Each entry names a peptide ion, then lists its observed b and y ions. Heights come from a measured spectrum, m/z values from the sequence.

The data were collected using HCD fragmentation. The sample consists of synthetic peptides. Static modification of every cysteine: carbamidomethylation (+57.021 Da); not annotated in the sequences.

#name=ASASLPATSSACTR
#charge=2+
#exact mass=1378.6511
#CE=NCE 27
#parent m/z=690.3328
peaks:
159.076: 1% <b2>, 175.119: 1% <y1>, 230.114: 1% <b3>, 276.167: 1% <y2>, 317.146: 5% <b4>,
430.230: 7% <b5>, 436.197: 1% <y3>, 475.722: 16% <y9++>, 507.234: 1% <y4>, 527.282: 1% <b6>,
532.264: 4% <y10++>, 575.780: 1% <y11++>, 594.266: 2% <y5>, 598.320: 1% <b7>, 611.298: 1% <y12++>,
681.298: 5% <y6>, 782.346: 5% <y7>, 853.383: 3% <y8>, 950.436: 100% <y9>, 1063.520: 3% <y10>,
1150.552: 2% <y11>, 1221.589: 1% <y12>
END

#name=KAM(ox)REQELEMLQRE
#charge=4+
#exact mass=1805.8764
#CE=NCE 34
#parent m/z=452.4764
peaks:
148.060: 100% <y1>, 200.139: 4% <b2>, 273.156: 3% <y4++>, 304.162: 12% <y2>, 380.692: 9% <b6++>,
432.220: 79% <y3>, 445.213: 34% <b7++>, 501.755: 24% <b8++>, 503.276: 3% <b4>, 545.304: 57% <y4>,
566.277: 30% <b9++>, 632.318: 3% <b5>, 676.345: 14% <y5>, 889.420: 3% <b7>
END

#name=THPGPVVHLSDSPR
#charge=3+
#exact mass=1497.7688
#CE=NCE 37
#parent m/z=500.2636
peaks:
175.119: 10% <y1>, 239.114: 100% <b2>, 272.172: 8% <y2>, 336.167: 1% <b3>, 359.204: 55% <y3>,
393.188: 2% <b4>, 406.206: 22% <y7++>, 413.222: 1% <b8++>, 455.741: 11% <y8++>, 474.231: 6% <y4>,
505.275: 2% <y9++>, 553.801: 18% <y10++>, 561.263: 40% <y5>, 582.312: 17% <y11++>, 589.309: 3% <b6>,
614.309: 1% <b12++>, 630.838: 18% <y12++>, 674.347: 45% <y6>, 688.378: 5% <b7>, 811.406: 62% <y7>,
825.437: 1% <b8>, 910.474: 28% <y8>, 1009.543: 7% <y9>, 1106.595: 4% <y10>, 1163.617: 6% <y11>
END

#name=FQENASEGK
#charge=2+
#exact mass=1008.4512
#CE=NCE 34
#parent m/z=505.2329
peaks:
147.113: 27% <y1>, 204.134: 35% <y2>, 276.134: 47% <b2>, 333.177: 13% <y3>, 420.209: 27% <y4>,
491.246: 21% <y5>, 605.289: 27% <y6>, 734.332: 100% <y7>, 862.390: 18% <y8>
END

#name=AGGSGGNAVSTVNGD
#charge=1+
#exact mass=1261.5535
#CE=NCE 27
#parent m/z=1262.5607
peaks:
305.109: 9% <y3>, 387.162: 11% <b6>, 501.205: 16% <b7>, 572.242: 57% <b8>, 592.257: 15% <y6>,
671.311: 100% <b9>, 691.326: 14% <y7>, 758.343: 30% <b10>, 762.363: 12% <y8>, 859.390: 23% <b11>,
958.459: 32% <b12>, 1072.502: 20% <b13>, 1129.523: 10% <b14>
END

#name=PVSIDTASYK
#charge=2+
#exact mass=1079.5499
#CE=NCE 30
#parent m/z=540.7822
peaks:
147.113: 12% <y1>, 197.128: 41% <b2>, 284.160: 11% <b3>, 310.176: 7% <y2>, 397.208: 8% <y3>,
468.245: 4% <y4>, 492.256: 1% <y9++>, 512.271: 3% <b5>, 569.293: 12% <y5>, 684.320: 15% <y6>,
797.404: 10% <y7>, 884.436: 100% <y8>, 983.504: 23% <y9>
END

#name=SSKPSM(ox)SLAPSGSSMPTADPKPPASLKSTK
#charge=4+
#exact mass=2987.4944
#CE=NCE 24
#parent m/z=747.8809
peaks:
147.113: 2% <y1>, 175.071: 3% <b2>, 303.166: 9% <b3>, 335.193: 2% <y3>, 361.163: 3% <b7++>,
417.705: 7% <b8++>, 453.223: 12% <b9++>, 464.777: 23% <y9++>, 501.750: 4% <b10++>, 513.291: 8% <y15+++>,
545.266: 2% <b11++>, 577.351: 56% <y11++>, 660.809: 3% <b14++>, 695.361: 100% <y21+++>, 719.040: 15% <y22+++>,
721.319: 7% <b7>, 726.329: 12% <b15++>, 769.433: 57% <y15++>, 834.403: 10% <b8>, 834.953: 3% <y16++>,
878.469: 5% <y17++>, 896.119: 6% <y27+++>, 905.440: 40% <b9>, 918.411: 4% <b19++>, 921.985: 5% <y18++>,
928.546: 13% <y9>, 950.496: 11% <y19++>, 994.012: 12% <y20++>, 1042.538: 53% <y21++>, 1078.057: 9% <y22++>,
1153.694: 15% <y11>, 1451.651: 3% <b15>
END

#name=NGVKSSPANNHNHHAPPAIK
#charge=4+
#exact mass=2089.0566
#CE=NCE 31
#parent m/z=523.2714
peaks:
147.113: 39% <y1>, 172.072: 12% <b2>, 263.173: 21% <y5++>, 271.140: 16% <b3>, 367.221: 37% <y7++>,
428.287: 13% <y4>, 498.903: 37% <b14+++>, 506.596: 32% <y14+++>, 522.582: 87% <b15+++>, 525.340: 100% <y5>,
561.302: 12% <y10++>, 564.617: 20% <y16+++>, 573.299: 19% <b6>, 596.377: 20% <y6>, 607.315: 28% <y17+++>,
610.792: 16% <b12++>, 610.963: 34% <b18+++>, 618.323: 16% <y11++>, 659.345: 23% <y19+++>, 675.345: 38% <y12++>,
679.321: 30% <b13++>, 747.851: 14% <b14++>, 759.390: 16% <y14++>, 783.369: 15% <b15++>
END

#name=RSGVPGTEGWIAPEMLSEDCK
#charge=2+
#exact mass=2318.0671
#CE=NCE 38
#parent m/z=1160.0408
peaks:
147.113: 19% <y1>, 301.162: 6% <b3>, 307.143: 100% <y2>, 400.230: 38% <b4>, 422.170: 33% <y3>,
514.251: 8% <b10++>, 551.213: 9% <y4>, 638.245: 52% <y5>, 751.329: 21% <y6>, 784.395: 23% <b8>,
841.416: 17% <b9>, 841.422: 17% <b16++>, 882.370: 8% <y7>, 1027.496: 36% <b10>, 1108.465: 32% <y9>,
1140.580: 33% <b11>, 1179.502: 7% <y10>, 1211.617: 59% <b12>, 1437.712: 8% <b14>
END

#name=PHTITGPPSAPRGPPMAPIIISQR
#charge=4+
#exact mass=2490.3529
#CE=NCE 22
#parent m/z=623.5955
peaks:
175.119: 5% <y1>, 235.119: 2% <b2>, 252.150: 2% <y4++>, 303.178: 4% <y2>, 390.210: 20% <y3>,
413.761: 86% <y7++>, 449.279: 9% <y8++>, 456.246: 9% <b14+++>, 488.597: 3% <b15+++>, 503.294: 33% <y4>,
550.298: 4% <b5>, 555.956: 11% <b17+++>, 563.326: 15% <y10++>, 588.307: 10% <b18+++>, 607.320: 12% <b6>,
616.378: 41% <y5>, 629.021: 3% <y18+++>, 635.339: 9% <b13++>, 663.696: 5% <b20+++>, 704.373: 3% <b7>,
729.462: 8% <y6>, 797.912: 32% <b16++>, 826.515: 22% <y7>, 833.430: 100% <b17++>, 894.501: 6% <y17++>,
938.499: 18% <b19++>, 995.041: 4% <b20++>
END

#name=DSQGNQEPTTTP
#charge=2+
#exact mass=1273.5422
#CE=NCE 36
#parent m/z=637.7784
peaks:
116.071: 100% <y1>, 203.066: 5% <b2>, 217.118: 26% <y2>, 331.125: 4% <b3>, 388.146: 5% <b4>,
502.189: 4% <b5>, 516.266: 4% <y5>, 630.248: 9% <b6>, 759.290: 13% <b7>
END